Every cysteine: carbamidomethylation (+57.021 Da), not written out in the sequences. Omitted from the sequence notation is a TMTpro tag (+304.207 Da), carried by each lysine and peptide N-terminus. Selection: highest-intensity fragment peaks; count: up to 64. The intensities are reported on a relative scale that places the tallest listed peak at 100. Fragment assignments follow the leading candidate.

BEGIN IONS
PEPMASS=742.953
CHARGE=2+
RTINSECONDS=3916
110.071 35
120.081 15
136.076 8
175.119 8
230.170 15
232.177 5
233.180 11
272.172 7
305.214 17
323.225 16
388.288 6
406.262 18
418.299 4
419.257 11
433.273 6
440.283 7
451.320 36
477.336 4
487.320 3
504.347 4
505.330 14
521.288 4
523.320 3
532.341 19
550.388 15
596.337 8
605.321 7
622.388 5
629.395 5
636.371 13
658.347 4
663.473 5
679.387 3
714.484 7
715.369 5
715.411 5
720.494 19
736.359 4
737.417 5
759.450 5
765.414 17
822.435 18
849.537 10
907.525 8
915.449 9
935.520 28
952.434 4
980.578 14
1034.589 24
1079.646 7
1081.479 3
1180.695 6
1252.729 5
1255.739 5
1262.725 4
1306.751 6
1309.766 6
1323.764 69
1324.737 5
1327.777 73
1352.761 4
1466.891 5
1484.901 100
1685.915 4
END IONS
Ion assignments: y1 at 451.320; y2 at 550.388; y3 at 663.473; y4 at 720.494; y5 at 849.537; y6 at 980.578; y7 at 1079.646; b1 at 406.262; b2 at 505.330; b3 at 636.371; b4 at 765.414; b5 at 822.435; b6 at 935.520; b7 at 1034.589; b2-H2O at 487.320; a2 at 477.336; a4 at 737.417; a6 at 907.525; prec at 1484.901; cleaved tag at 305.214
Potential peptides:
- TVMEGLVK 0.99
PTMs: only the fixed ones; Share of listed intensity explained: 45%; Cleavages seen: 7 of 7; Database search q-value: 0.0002; Source protein: Ribonuclease P/MRP subunit p14 (Rpp14, A0A8I6A0M8); Protein positions: 145-152; Organism: Rattus norvegicus; Measured neutral mass: 1483.891 Da; Order not shown by the fragments: none

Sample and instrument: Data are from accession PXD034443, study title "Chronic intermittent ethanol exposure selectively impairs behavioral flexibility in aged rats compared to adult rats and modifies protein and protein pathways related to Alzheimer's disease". Sample source (organism): Rattus norvegicus. Sample details: material: hippocampus; time: aged (70 weeks old at start); tmt mix: ethanol gavage and water gavage rats; fraction: 9. The digesting enzyme was trypsin. The instrument in this experiment was Q Exactive HF.